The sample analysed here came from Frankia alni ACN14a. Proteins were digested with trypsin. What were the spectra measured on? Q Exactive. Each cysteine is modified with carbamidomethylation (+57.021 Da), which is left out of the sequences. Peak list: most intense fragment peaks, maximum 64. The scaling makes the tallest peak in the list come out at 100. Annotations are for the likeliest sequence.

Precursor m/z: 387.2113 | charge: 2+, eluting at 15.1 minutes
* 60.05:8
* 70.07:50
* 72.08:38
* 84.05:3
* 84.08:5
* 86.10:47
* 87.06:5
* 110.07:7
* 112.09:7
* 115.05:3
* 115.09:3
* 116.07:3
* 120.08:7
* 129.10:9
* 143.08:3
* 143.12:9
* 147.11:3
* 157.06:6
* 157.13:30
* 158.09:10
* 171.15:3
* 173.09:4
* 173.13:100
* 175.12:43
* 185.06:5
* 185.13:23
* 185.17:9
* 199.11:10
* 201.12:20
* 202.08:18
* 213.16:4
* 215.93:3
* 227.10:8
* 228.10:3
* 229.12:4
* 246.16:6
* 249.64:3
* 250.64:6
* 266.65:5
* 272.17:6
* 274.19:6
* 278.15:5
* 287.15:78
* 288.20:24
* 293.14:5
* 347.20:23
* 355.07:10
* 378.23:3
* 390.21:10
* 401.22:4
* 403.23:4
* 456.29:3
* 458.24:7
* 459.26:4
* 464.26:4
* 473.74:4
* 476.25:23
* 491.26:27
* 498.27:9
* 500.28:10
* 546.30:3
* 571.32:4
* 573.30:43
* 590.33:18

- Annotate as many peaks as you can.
  y1 (175.12) | y2 (246.16) | y3 (347.20) | y4 (476.25) | y5 (573.30) | y5 2+ (287.15) | b2 (201.12) | y1-NH3 (158.09) | y4-H2O (458.24) | y5-H2O 2+ (278.15) | a1 (60.05) | a2 (173.13) | internal-TA (173.09) | internal-PE-CO (199.11) | internal-PE (227.10) | immonium P (70.07) | immonium E-H2O (84.05) | immonium L/I (86.10) | immonium R-NH3 (112.09)

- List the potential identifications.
  SLPETAR
Certainty: 0.99

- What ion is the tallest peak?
  You are looking at a2 at m/z 173.13, which corresponds to the first 2 residues (SL), charge 1+, minus CO.

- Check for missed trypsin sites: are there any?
  None present.

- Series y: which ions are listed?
  y1, y2, y3, y4 and y5.

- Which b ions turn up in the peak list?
  b2.